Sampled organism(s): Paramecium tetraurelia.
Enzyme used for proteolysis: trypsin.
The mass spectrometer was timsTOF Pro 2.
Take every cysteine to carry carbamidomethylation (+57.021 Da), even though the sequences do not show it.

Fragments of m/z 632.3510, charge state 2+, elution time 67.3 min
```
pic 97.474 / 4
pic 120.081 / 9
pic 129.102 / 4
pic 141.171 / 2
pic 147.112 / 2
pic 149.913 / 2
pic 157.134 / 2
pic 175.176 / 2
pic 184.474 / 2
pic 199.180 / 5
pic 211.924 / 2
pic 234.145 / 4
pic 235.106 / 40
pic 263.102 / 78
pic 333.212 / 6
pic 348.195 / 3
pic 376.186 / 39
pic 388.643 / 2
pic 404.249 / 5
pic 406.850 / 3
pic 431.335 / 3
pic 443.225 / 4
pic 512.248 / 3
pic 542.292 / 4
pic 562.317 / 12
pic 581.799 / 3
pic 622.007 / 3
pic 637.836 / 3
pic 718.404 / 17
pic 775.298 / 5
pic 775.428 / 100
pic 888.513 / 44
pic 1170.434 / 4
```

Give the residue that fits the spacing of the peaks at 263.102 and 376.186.
Gap: 113.084 | Match: leucine or isoleucine (L/I) | Residue mass: 113.084

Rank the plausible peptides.
- DFLIGGVSAAVSK (confidence 99%)

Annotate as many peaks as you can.
immonium F (120.081), y1-H2O (129.102), y1 (147.112), y2 (234.145), a2 (235.106), b2 (263.102), y3 (333.212), b3 (376.186), y4 (404.249), y6 (562.317), y8 (718.404), y9 (775.428), y10 (888.513)

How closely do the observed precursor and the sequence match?
Calculation gives m/z 632.3508, hence an error of +0.3 ppm.

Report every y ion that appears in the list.
y1, y2, y3, y4, y6, y8, y9 and y10.

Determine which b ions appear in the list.
b2 and b3.

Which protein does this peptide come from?
ADP/ATP translocase (GSPATT00036155001, A0C8A6), residues 137 to 149 (shared; other genes: 1).